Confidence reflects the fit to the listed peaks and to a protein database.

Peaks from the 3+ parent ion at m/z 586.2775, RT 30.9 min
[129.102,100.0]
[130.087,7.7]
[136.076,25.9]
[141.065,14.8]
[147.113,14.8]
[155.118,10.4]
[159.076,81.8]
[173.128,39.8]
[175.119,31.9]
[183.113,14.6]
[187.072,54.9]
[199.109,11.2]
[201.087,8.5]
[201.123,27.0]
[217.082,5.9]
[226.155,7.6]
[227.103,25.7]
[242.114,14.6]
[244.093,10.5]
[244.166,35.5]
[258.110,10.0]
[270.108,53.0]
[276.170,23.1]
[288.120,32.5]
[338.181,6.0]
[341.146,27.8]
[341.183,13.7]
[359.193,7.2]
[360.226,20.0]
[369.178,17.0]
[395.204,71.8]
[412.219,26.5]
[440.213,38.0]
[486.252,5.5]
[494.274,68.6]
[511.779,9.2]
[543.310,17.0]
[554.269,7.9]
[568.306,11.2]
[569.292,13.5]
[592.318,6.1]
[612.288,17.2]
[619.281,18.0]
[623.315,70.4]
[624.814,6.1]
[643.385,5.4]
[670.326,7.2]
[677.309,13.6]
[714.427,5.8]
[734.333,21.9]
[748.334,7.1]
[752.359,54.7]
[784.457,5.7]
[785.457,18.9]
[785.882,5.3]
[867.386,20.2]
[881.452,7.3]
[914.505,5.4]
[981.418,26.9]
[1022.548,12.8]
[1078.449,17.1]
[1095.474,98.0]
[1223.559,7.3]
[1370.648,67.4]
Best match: DATVFKNNDEEVGYR
Reliability: 0.99
Mods: none; Molecular formula: C75H113N21O28; Calculated mass: 1755.8064 Da; Error: +2.4 ppm; Intensity explained: 59%; Bond coverage: 12 of 14; Neutral mass: 1755.811 Da; Residues the ladder does not order: D1-A2
Ion assignments:
| m/z | ion |
|---|---|
| 175.119 | y1 |
| 338.181 | y2 |
| 395.204 | y3 |
| 494.274 | y4 |
| 623.315 | y5 |
| 752.359 | y6 |
| 867.386 | y7 |
| 1095.474 | y9 |
| 1223.559 | y10 |
| 612.288 | y10^2+ |
| 1370.648 | y11 |
| 785.882 | y13^2+ |
| 187.072 | b2 |
| 288.120 | b3 |
| 1078.449 | y9-17 |
| 677.309 | y11-17^2+ |
| 270.108 | b3-18 |
| 369.178 | b4-18 |
| 159.076 | a2 |
| 173.128 | int(TV-28) |
| 183.113 | int(TV-18) |
| 201.123 | int(TV) |
| 276.170 | int(FK) |
| 136.076 | imm(Y) |

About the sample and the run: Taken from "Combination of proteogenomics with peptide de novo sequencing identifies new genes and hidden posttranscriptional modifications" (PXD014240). This one is from Sordaria macrospora. Mycelium ground in liquid nitrogen, buffer extraction, ethanol precipitation, trypsin or GluC digestion; fractionated peptides on Ultimate 3000 nanoLC with Q Exactive HF, or unfractionated on Orbitrap Fusion Lumos for label-free quantification and PRM; PEAKS searches. The sample: strain: R19027 (wild type); genotype: wild type; genome: PRJNA391581; material: mycelium; time: 7 days; medium: BMM liquid medium; method: trypsin digestion, pH 8. Enzymatic digestion was performed using trypsin.